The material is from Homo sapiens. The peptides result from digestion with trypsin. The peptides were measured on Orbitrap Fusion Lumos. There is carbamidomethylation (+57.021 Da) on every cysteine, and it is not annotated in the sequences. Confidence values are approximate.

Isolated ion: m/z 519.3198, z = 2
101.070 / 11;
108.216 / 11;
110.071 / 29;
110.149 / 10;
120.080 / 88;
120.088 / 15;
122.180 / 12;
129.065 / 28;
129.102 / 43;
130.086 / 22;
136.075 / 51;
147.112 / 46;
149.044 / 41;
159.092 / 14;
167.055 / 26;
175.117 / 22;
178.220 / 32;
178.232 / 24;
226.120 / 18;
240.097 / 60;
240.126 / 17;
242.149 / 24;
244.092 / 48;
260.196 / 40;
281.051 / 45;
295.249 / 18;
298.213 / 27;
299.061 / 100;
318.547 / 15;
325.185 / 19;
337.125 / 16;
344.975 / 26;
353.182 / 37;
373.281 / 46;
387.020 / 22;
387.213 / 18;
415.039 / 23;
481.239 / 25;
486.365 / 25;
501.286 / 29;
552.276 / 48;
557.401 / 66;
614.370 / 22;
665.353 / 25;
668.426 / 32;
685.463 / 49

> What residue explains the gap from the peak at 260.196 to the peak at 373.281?
Taking the difference yields 113.085, in agreement with leucine or isoleucine (L/I), residue mass 113.084.

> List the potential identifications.
1. [Gln->pyro-Glu]-QQLQALLLK	high

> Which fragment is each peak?
Imm-Q 101.070
y1-H2O 129.102
y1-NH3 130.086
y1 147.112
b2 240.097
y2 260.196
ALL internal 298.213
a3 325.185
b3 353.182
y3 373.281
b4 481.239
y4 486.365
b5 552.276
y5 557.401
b6 665.353
y6-NH3 668.426
y6 685.463

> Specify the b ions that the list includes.
b2, b3, b4, b5 and b6.

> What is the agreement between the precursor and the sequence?
Calculated m/z 519.3213 implies an error of -2.9 ppm.

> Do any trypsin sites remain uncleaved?
Zero missed sites.